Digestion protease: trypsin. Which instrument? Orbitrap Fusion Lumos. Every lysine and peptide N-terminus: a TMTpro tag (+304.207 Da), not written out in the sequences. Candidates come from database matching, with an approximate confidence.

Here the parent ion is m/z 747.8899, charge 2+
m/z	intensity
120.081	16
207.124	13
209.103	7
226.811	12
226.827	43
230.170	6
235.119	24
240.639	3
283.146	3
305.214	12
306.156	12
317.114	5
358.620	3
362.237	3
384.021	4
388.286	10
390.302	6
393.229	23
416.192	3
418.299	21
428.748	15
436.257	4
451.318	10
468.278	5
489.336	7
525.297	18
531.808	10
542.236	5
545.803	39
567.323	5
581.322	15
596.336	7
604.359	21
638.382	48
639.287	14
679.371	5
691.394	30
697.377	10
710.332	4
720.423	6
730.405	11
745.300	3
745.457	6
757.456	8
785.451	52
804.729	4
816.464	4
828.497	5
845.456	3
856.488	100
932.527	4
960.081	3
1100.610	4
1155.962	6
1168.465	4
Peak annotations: imm(F) at 120.081 | int(PH-CO) at 207.124 | int(HA) at 209.103 | int(PH) at 235.119 | tag ion at 305.214 | int(APH) at 306.156 | b1 at 362.237 | b2 at 525.297 | y4 at 542.236 | b7²⁺ at 545.803 | b8²⁺ at 581.322 | b3 at 638.382 | y5 at 639.287 | y6 at 710.332 | a4 at 757.456 | b4 at 785.451 | a5 at 828.497 | b5 at 856.488
Ranked matches: {"GYLFAPHAWE": 0.99}
Elemental formula: C67[13C]7H100N14[15N]2O17; Explained intensity: 55%; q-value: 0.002; Residues whose order the peaks leave open: W9-E10